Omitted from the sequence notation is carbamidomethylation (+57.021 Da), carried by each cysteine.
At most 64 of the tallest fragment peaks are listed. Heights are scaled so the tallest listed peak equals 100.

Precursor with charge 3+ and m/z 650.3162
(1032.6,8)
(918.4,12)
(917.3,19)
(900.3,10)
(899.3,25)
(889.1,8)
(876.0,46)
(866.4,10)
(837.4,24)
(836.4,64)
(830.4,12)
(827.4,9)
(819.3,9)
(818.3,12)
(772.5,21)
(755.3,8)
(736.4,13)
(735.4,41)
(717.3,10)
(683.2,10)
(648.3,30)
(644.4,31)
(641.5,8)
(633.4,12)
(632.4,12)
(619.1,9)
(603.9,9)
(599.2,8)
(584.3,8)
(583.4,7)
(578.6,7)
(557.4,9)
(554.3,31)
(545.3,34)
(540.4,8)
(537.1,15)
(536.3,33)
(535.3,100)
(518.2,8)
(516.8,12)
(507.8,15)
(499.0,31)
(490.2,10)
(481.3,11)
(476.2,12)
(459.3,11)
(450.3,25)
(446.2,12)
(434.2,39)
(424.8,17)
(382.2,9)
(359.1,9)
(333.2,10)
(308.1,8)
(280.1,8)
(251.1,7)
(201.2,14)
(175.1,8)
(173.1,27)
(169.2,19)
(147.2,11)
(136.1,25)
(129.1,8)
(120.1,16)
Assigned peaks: 175.1 y1; 333.2 y3; 434.2 y4; 535.3 y5; 648.3 y6; 735.4 y7; 836.4 y8; 1032.6 y10; 516.8 y10^2; 889.1 y16^2; 173.1 b2; 683.2 b6; 830.4 b7; 917.3 b8; 557.4 b10^2; 899.3 b8-H2O; 499.0 b9-H2O^2; 308.1 a3; 459.3 y9-H2O^2 or b8^2; 507.8 b9^2 or y10-H2O^2; 644.4 p-H2O^3; 120.1 F immonium; 136.1 Y immonium; 736.4 y7+i; 837.4 y8+i; 918.4 b8+i
Proposed peptide: N[Deamidated]GYSLM[Oxidation]FSPVTSLTTASR (firm, 98%)
Elemental formula: C84H133N21O30S
Matched intensity: 54%
Bond coverage: 11 of 17

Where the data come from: Digestion enzyme: trypsin. Fragmentation mode: HCD. The fragment scans are low resolution (about ±0.5 m/z).